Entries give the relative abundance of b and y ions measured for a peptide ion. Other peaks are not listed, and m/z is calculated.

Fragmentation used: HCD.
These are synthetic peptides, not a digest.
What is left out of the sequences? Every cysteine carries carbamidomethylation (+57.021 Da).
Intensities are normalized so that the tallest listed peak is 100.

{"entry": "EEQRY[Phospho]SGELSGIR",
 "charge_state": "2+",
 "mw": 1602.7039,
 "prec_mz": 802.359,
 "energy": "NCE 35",
 "mz_values": [175.119, 259.092, 288.203, 345.224, 432.257, 530.193, 543.252, 545.341, 609.287, 673.317, 674.383, 731.405, 737.838, 818.437, 930.335, 1059.378, 1061.466, 1172.462, 1316.516, 1429.599],
 "intensity_values": [100, 4, 9, 29, 48, 3, 12, 71, 15, 26, 13, 40, 16, 64, 6, 26, 45, 13, 6, 6],
 "ion": ["y1", "b2", "y2", "y3", "y4", "b8++", "b4", "y5", "y10++", "y11++", "y6", "y7", "y12++", "y8", "b7", "b8", "y9", "b9", "b11", "b12"]}

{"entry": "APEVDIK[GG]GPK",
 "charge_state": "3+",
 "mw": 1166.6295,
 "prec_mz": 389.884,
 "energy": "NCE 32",
 "mz_values": [147.113, 169.097, 244.166, 298.140, 301.187, 397.208, 512.235, 543.325, 548.803, 625.319, 656.409, 771.436, 870.504, 999.547],
 "intensity_values": [16, 15, 28, 15, 100, 7, 19, 31, 3, 4, 8, 20, 14, 10],
 "ion": ["y1", "b2", "y2", "b3", "y3", "b4", "b5", "y4", "y9++", "b6", "y5", "y6", "y7", "y8"]}

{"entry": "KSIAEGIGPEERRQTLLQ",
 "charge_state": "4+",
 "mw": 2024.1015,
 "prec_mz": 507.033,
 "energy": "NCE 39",
 "mz_values": [147.076, 216.134, 260.160, 265.153, 329.218, 400.255, 457.780, 491.764, 522.301, 529.298, 551.629, 586.320, 586.823, 589.323, 635.349, 663.860, 699.404, 712.386, 720.402, 748.913, 758.452, 776.416, 813.434, 853.478],
 "intensity_values": [35, 4, 8, 1, 7, 15, 9, 3, 11, 6, 2, 35, 2, 1, 29, 100, 2, 1, 7, 15, 2, 2, 1, 1],
 "ion": ["y1", "b2", "y2", "b5++", "b3", "b4", "y7++", "b10++", "y8++", "b5", "b15+++", "b6", "y9++", "b16+++", "y10++", "y11++", "b7", "b13++", "y12++", "y13++", "y6", "b14++", "y14++", "b9"]}

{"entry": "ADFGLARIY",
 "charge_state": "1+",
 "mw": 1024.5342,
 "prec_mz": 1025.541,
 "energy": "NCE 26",
 "mz_values": [504.245, 575.282, 731.383, 839.477, 844.468],
 "intensity_values": [2, 1, 6, 100, 7],
 "ion": ["b5", "b6", "b7", "y7", "b8"]}

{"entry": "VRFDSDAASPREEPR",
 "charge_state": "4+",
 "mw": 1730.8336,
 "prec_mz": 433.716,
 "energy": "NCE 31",
 "mz_values": [175.119, 256.177, 259.640, 261.808, 272.172, 303.156, 360.669, 392.209, 401.214, 403.245, 435.725, 471.244, 506.762, 518.272, 530.257, 544.929, 564.276, 605.304, 607.792, 720.331, 791.368],
 "intensity_values": [30, 12, 4, 2, 82, 3, 6, 30, 2, 4, 67, 100, 75, 36, 3, 3, 26, 17, 6, 41, 8],
 "ion": ["y1", "b2", "b4++", "y6+++", "y2", "b5++", "b6++", "y6++", "y3", "b3", "y7++", "y8++", "y9++", "b4", "y4", "y14+++", "y10++", "b5", "y11++", "b6", "b7"]}

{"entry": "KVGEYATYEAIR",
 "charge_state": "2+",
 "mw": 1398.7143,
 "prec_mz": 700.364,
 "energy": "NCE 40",
 "mz_values": [175.119, 228.171, 285.192, 288.203, 359.240, 414.235, 488.283, 651.346, 752.394, 823.431, 986.494, 1115.537, 1172.558, 1271.627],
 "intensity_values": [86, 16, 3, 8, 49, 3, 11, 16, 30, 38, 43, 11, 100, 30],
 "ion": ["y1", "b2", "b3", "y2", "y3", "b4", "y4", "y5", "y6", "y7", "y8", "y9", "y10", "y11"]}

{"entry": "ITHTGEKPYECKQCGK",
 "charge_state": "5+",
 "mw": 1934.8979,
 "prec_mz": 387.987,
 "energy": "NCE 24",
 "mz_values": [147.113, 204.134, 352.198, 364.165, 390.507, 390.678, 433.206, 455.199, 476.220, 492.223, 495.227, 528.910, 536.731, 574.596, 585.258, 742.337],
 "intensity_values": [8, 8, 4, 16, 48, 32, 4, 4, 4, 16, 28, 84, 20, 8, 100, 4],
 "ion": ["y1", "y2", "b3", "y3", "y9+++", "y6++", "y10+++", "y7++", "y11+++", "y4", "y12+++", "y13+++", "y8++", "y14+++", "y9++", "y12++"]}

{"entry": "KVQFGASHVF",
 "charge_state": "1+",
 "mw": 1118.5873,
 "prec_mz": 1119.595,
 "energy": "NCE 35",
 "mz_values": [228.171, 356.229, 402.214, 489.246, 503.298, 560.283, 617.304, 631.356, 718.388, 764.373, 855.447, 892.431, 954.516, 991.500],
 "intensity_values": [5, 15, 33, 17, 12, 6, 31, 32, 32, 29, 100, 10, 94, 9],
 "ion": ["b2", "b3", "y3", "y4", "b4", "y5", "y6", "b6", "b7", "y7", "b8", "y8", "b9", "y9"]}

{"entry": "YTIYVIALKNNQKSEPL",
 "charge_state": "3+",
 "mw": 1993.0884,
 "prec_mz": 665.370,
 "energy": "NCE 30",
 "mz_values": [132.102, 229.155, 265.118, 358.197, 378.202, 529.285, 541.266, 573.324, 585.828, 590.342, 621.346, 640.334, 677.888, 727.422, 753.418, 808.954, 815.426, 865.496, 916.020, 929.469, 1057.564, 1170.648, 1241.685, 1354.769],
 "intensity_values": [6, 100, 37, 3, 11, 7, 4, 6, 7, 1, 17, 2, 25, 23, 2, 28, 2, 17, 6, 8, 8, 4, 6, 3],
 "ion": ["y1", "y2", "b2", "y3", "b3", "y9++", "b4", "y5", "y10++", "b10++", "y11++", "b5", "y12++", "y13++", "b6", "y14++", "y7", "y15++", "y16++", "y8", "y9", "y10", "y11", "y12"]}

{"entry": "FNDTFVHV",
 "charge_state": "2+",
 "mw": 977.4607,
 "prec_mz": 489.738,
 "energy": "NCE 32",
 "mz_values": [118.086, 255.145, 262.119, 354.214, 501.282, 602.330, 717.357, 831.400],
 "intensity_values": [19, 100, 15, 12, 13, 14, 14, 18],
 "ion": ["y1", "y2", "b2", "y3", "y4", "y5", "y6", "y7"]}

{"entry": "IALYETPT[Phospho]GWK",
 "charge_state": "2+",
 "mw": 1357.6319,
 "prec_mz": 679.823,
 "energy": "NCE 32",
 "mz_values": [147.113, 185.128, 298.213, 390.214, 769.328, 898.371, 1061.434, 1245.555],
 "intensity_values": [47, 100, 32, 21, 22, 27, 51, 15],
 "ion": ["y1", "b2", "b3", "y3", "y6", "y7", "y8", "y10"]}

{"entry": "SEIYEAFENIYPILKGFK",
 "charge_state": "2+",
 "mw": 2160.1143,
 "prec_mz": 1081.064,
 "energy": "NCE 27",
 "mz_values": [147.113, 217.082, 294.181, 330.166, 351.203, 479.298, 493.229, 592.382, 622.272, 693.309, 770.432, 802.519, 834.953, 840.377, 916.485, 965.582, 969.420, 973.027, 1078.666, 1083.463, 1192.709, 1196.547, 1321.751, 1359.610, 1468.820, 1539.857, 1668.900, 1831.963],
 "intensity_values": [7, 32, 7, 52, 39, 27, 15, 25, 24, 31, 17, 100, 17, 18, 38, 87, 13, 24, 20, 18, 52, 36, 50, 15, 65, 51, 26, 7],
 "ion": ["y1", "b2", "y2", "b3", "y3", "y4", "b4", "y5", "b5", "b6", "y13++", "y7", "y14++", "b7", "y15++", "y8", "b8", "y16++", "y9", "b9", "y10", "b10", "y11", "b11", "y12", "y13", "y14", "y15"]}

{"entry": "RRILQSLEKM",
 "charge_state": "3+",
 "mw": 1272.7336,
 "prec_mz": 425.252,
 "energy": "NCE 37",
 "mz_values": [150.058, 157.108, 270.192, 278.153, 313.210, 334.222, 377.738, 426.294, 434.280, 498.801, 539.378, 562.849, 667.436, 754.468, 867.552, 996.595],
 "intensity_values": [64, 8, 7, 14, 4, 23, 100, 4, 45, 84, 7, 26, 6, 9, 6, 5],
 "ion": ["y1", "b2++", "b4++", "y2", "b2", "b5++", "b6++", "b3", "b7++", "b8++", "b4", "b9++", "b5", "b6", "b7", "b8"]}